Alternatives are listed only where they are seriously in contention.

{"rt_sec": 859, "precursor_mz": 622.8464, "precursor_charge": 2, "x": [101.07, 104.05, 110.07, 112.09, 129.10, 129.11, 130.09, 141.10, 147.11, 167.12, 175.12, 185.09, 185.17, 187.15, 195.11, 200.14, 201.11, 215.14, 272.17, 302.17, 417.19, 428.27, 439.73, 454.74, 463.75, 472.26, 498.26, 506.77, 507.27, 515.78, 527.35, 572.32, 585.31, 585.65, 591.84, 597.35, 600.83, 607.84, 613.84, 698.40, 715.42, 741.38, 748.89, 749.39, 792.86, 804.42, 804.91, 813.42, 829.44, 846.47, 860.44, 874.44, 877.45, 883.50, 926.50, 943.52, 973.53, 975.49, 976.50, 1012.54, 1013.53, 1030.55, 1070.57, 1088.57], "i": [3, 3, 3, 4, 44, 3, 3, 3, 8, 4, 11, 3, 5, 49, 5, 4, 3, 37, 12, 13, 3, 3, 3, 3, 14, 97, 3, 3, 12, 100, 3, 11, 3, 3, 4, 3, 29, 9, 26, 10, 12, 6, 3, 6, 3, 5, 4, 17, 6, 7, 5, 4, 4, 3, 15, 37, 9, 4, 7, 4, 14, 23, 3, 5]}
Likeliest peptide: TLSPMTSVRPR (almost certain, 99%)
Formula: C52H93N17O16S; Calculated monoisotopic mass: 1243.6707 Da; Matched intensity: 71%; Cleavages seen: 9 of 10; Source protein: Molybdopterin oxidoreductase (C3Y92_08230, A0A4P6HPV8); Measured neutral mass: 1243.678 Da; Order not shown by the fragments: T6-S7
Assigned peaks:
ion	m/z
immonium M	104.05
immonium R-NH3	112.09
immonium R	129.11
y1	175.12
int SP	185.09
a2	187.15
b2	215.14
y2	272.17
b3	302.17
y3	428.27
y8-NH3++	463.75
y8++	472.26
y9-H2O++	506.77
y9-NH3++	507.27
y9++	515.78
y4	527.35
y10++	572.32
y5-NH3	597.35
prec-H2O++	613.84
y6-NH3	698.40
y6	715.42
y7-NH3	829.44
y7	846.47
y8-NH3	926.50
y8	943.52
b9	973.53
y9-H2O	1012.54
y9-NH3	1013.53
y9	1030.55
b10	1070.57

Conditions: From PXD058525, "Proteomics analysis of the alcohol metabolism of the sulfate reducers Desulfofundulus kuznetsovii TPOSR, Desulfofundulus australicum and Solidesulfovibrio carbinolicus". Experimental condition: material: cells; genotype: wild type; treatment: electron donor: ethanol; dose: 20 mM; medium: sulfate basal medium with cobalt and vitamin B12; time: mid-exponential phase. Proteins were cut into peptides with trypsin. Which instrument and fragmentation? Orbitrap Exploris 480 and HCD.